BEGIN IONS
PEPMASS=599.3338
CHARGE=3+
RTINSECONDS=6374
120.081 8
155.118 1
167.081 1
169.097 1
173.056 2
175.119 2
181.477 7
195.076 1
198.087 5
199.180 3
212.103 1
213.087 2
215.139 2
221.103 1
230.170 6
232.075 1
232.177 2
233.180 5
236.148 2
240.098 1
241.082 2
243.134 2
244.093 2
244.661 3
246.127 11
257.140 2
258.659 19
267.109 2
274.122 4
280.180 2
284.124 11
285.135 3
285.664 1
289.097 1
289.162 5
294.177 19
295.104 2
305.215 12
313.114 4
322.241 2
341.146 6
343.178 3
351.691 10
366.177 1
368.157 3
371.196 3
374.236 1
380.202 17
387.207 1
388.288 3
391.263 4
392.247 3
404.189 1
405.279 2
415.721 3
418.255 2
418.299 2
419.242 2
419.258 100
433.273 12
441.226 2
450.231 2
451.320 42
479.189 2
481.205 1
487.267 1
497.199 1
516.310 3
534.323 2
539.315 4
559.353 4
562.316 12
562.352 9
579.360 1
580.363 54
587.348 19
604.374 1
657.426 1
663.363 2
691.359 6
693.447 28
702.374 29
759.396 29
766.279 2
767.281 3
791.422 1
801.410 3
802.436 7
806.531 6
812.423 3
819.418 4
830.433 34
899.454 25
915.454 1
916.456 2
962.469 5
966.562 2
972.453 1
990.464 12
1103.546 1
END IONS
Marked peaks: 451.320 y_1+ +K(tmtpro); 580.363 y_2+ +E; 693.447 y_3+ +L; 806.531 y_4+ +L; 966.562 y_5+ +C(cam); 419.258 b_1+ +(tmtpro)-N; 516.310 b_2+ +P; 587.348 b_3+ +A; 702.374 b_4+ +D; 759.396 b_5+ +G; 830.433 b_6+ +A; 990.464 b_7+ +C(cam); 1103.546 b_8+ +L; 562.352 y_2-H2O+; 812.423 b_6-H2O+; 972.453 b_7-H2O+; 391.263 a_1+; 559.353 a_3+; 802.436 a_6+; 962.469 a_7+; 169.097 int. PA; 173.056 int. DG; 215.139 int. LE-CO; 232.075 int. AC(cam); 243.134 int. LE; 244.093 int. ADG; 246.127 int. C(cam)L-CO; 274.122 int. C(cam)L; 284.124 int. PAD; 289.097 int. GAC(cam); 341.146 int. PADG; 387.207 int. C(cam)LL; 305.215 whole tag
Peptide candidates:
1) (tmtpro)-NPADGAC(cam)LLEK(tmtpro) (confidence 0.99)
Formula: C65[13C]14H132N16[15N]4O24S
Monoisotopic mass: 1794.9795 Da
Mass error: +0.0 ppm
Intensity explained: 63%
Bonds covered: 10 of 10
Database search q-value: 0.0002
Observed mass: 1794.980 Da

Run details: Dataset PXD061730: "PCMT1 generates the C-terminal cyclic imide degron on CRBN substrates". Species listed for the study: Homo sapiens and Mus musculus. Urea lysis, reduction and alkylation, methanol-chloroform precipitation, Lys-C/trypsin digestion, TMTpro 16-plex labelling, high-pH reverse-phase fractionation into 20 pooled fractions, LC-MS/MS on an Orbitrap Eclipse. The sample: run type: fraction series; material: hippocampus; tmt channels: wild type and Crbn knockout mice (4 each); fraction: 4. Digestion was done with trypsin. MS instrument: Orbitrap Eclipse | fragmentation: HCD.